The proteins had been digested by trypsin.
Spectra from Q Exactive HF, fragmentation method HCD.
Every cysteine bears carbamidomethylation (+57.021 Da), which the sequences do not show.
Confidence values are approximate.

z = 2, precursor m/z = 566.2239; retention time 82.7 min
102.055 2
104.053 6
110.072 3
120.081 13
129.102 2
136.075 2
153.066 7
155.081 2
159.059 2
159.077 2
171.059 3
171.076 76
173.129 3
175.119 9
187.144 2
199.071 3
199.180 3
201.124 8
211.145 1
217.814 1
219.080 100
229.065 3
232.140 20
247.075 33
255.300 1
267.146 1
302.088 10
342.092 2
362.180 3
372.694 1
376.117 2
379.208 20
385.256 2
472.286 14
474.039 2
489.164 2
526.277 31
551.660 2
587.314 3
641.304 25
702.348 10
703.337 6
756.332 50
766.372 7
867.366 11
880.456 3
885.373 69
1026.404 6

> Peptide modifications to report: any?
Nope.

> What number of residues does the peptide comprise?
It has 9 residues.

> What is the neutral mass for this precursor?
1130.433 Da, i.e. (m/z − 1.00728) × 2.

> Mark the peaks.
175.12 [y1], 232.14 [y2], 379.21 [y3], 526.28 [y4], 641.30 [y5], 756.33 [y6], 885.37 [y7], 247.08 [b2], 376.12 [b3], 362.18 [y3-NH3], 867.37 [y7-H2O], 229.07 [b2-H2O], 219.08 [a2], 102.06 [Imm-E], 104.05 [Imm-M], 120.08 [Imm-F]

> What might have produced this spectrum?
1. DMEDDFFGR, probability 99%
Likely co-fragmented peptide: ATLIHDDIIDDSPLR [z=3] - 385.26 [y3], 472.29 [y4], 587.31 [y5], 766.37 [b7]